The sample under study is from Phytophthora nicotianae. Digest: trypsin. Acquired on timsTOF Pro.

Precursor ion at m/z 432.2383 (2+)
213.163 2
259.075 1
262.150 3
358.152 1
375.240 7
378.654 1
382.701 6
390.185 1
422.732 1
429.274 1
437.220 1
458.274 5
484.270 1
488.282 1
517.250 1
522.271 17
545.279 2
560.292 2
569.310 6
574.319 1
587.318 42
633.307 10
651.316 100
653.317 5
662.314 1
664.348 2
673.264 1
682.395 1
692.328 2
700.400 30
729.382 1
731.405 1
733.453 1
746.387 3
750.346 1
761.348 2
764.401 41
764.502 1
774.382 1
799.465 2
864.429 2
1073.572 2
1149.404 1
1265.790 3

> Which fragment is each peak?
262.150,y2 +SR
375.240,y3 +L
522.271,y4 +M[+15.9949]
651.316,y5 +E
764.401,y6 +L
382.701,y6^2+
213.163,b2 +VL
458.274,y4-CH4SO
587.318,y5-CH4SO
633.307,y5-H2O
700.400,y6-CH4SO
746.387,y6-H2O

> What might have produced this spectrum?
1) VLEM[+15.9949]LSR, probability 99%

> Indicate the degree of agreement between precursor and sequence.
+4.4 ppm, based on a calculated m/z of 432.2364.

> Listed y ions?
y2, y3, y4, y5 and y6.